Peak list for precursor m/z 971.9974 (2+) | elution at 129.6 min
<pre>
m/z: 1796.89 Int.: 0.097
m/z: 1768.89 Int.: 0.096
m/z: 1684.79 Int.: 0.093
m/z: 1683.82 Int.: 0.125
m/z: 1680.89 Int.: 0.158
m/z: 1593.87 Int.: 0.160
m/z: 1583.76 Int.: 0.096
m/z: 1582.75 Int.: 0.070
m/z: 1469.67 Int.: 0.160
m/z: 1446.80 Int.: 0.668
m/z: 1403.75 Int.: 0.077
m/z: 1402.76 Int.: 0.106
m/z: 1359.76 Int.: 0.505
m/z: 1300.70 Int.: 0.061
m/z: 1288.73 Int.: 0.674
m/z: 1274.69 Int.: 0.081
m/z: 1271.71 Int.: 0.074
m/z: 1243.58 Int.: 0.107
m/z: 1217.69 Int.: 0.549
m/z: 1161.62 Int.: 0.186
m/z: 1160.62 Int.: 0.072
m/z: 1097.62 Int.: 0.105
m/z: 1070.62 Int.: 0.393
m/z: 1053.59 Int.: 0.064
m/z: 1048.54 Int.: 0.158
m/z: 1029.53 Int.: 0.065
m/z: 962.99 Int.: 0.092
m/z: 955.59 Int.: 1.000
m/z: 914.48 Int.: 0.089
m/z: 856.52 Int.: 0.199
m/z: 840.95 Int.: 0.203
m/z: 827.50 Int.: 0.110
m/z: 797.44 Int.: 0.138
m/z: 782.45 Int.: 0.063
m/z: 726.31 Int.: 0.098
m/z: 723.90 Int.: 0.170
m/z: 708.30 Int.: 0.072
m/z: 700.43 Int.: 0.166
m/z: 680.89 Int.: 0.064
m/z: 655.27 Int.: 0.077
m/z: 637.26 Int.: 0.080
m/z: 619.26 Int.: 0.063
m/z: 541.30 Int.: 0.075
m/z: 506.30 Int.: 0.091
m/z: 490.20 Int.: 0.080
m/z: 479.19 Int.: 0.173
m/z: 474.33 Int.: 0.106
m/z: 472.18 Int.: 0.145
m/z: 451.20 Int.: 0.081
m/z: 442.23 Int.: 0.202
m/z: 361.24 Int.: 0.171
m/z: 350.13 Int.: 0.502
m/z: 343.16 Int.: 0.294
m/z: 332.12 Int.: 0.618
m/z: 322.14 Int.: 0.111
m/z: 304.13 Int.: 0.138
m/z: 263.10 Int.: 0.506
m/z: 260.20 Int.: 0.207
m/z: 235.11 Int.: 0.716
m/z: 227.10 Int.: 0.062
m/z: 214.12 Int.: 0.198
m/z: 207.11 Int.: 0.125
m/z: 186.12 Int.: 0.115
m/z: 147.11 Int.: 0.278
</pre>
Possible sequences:
1. DFSFSAAFDVRPEITLK | 99%
Precursor error: -1.7 ppm
Explained intensity: 78%
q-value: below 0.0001
Taxon: Bdellovibrio bacteriovorus
Ions assigned:
m/z 147.11: y1
m/z 260.20: y2
m/z 361.24: y3
m/z 474.33: y4
m/z 700.43: y6
m/z 856.52: y7
m/z 955.59: y8
m/z 1070.62: y9
m/z 1217.69: y10
m/z 1288.73: y11
m/z 1359.76: y12
m/z 1446.80: y13
m/z 723.90: y13++
m/z 1593.87: y14
m/z 797.44: y14++
m/z 1680.89: y15
m/z 840.95: y15++
m/z 914.48: y16++
m/z 263.10: b2
m/z 350.13: b3
m/z 655.27: b6
m/z 726.31: b7
m/z 1243.58: b11
m/z 1469.67: b13
m/z 1582.75: b14
m/z 1683.82: b15
m/z 1796.89: b16
m/z 1053.59: y9-NH3
m/z 1271.71: y11-NH3
m/z 332.12: b3-H2O
m/z 479.19: b4-H2O
m/z 637.26: b6-H2O
m/z 708.30: b7-H2O
m/z 235.11: a2
m/z 322.14: a3
m/z 1768.89: a16
m/z 962.99: precursor-H2O++
m/z 227.10: PE internal
m/z 1583.76: b14 isotope

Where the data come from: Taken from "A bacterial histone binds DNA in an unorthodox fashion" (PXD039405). The proteins underwent trypsin digestion. How were the ions fragmented? By HCD.